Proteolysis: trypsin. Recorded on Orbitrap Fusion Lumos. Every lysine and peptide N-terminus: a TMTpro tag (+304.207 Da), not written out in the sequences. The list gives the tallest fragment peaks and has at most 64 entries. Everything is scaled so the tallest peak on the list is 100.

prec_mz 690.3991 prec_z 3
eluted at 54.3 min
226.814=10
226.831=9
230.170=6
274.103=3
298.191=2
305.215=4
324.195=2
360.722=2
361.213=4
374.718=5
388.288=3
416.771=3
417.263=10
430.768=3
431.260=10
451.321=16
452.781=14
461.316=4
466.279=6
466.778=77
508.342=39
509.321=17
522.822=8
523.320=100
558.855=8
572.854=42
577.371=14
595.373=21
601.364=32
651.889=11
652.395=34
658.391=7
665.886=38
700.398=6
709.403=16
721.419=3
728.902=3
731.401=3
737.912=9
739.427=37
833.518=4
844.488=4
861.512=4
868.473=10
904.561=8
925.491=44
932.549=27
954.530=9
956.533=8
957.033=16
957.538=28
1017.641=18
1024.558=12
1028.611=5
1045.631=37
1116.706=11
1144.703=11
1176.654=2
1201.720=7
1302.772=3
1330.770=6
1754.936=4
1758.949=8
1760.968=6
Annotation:
y1+ 451.321
y2+ 508.342
y3+ 595.373
y3++ 298.191
y4+ 652.395
y5+ 739.427
y6+ 868.473
y7+ 925.491
y8+ 1024.558
b1+ 461.316
b3++ 324.195
b4++ 374.718
b5+ 861.512
b5++ 431.260
b6+ 932.549
b6++ 466.778
b7+ 1045.631
b7++ 523.320
b8+ 1144.703
b8++ 572.854
b9+ 1201.720
b9++ 601.364
b10+ 1330.770
b10++ 665.886
b11++ 709.403
b12++ 737.912
y5-H2O+ 721.419
y5-H2O++ 361.213
b4-NH3+ 731.401
b5-NH3+ 844.488
b7-NH3+ 1028.611
b11-H2O++ 700.398
b12-H2O++ 728.902
a5+ 833.518
a7+ 1017.641
a8+ 1116.706
a10+ 1302.772
internal GES 274.103
intact tag 305.215
Putative IDs:
1. RGETIALVGESGSGK	50%
2. RGETLAIVGESGSGK	50%
I/L variants: identical fragment masses.